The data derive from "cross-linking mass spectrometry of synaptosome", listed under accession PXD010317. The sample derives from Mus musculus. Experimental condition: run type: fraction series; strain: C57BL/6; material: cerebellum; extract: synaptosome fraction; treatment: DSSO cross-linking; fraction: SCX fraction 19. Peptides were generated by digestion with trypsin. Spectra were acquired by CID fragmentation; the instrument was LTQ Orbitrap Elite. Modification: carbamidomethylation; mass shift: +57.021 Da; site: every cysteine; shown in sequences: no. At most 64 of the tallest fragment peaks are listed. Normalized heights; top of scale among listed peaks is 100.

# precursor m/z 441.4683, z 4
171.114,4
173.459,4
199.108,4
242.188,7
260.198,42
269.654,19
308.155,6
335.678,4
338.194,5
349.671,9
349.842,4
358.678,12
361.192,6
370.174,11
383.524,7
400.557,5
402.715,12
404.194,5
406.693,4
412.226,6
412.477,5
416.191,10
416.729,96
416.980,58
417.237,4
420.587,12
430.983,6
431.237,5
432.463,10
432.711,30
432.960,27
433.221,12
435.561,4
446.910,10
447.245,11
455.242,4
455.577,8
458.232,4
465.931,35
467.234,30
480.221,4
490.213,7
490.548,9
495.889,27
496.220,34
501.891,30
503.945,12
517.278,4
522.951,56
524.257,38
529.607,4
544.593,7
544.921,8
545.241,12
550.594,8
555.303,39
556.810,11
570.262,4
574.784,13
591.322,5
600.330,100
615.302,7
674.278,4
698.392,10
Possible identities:
* LKDEETNEESGRDLK	firm
Error: +3.4 ppm; Intensity explained: 25%; Cleavages seen: 8 of 14; Source protein: Erbin (Erbin, Q80TH2); Residues the ladder does not order: D3-E5, S10-D13, L14-K15
Explained peaks:
| m/z | ion |
|---|---|
| 260.198 | y2 |
| 524.257 | y9++ |
| 467.234 | y8++ |
| 501.891 | b13+++ |
| 574.784 | y10++ |
| 358.678 | b6++ |
| 402.715 | y7++ |
| 416.191 | internal-SGRD |
| 349.671 | b6-H2O++ |
| 550.594 | y14+++ |
| 383.524 | y10+++ |
| 615.302 | b5 |
| 242.188 | b2 |
| 308.155 | b5++ |
| 338.194 | y6++ |
| 349.842 | y9+++ |
| 406.693 | b7-H2O++ |
| 458.232 | y8-H2O++ |
| 480.221 | b8++ |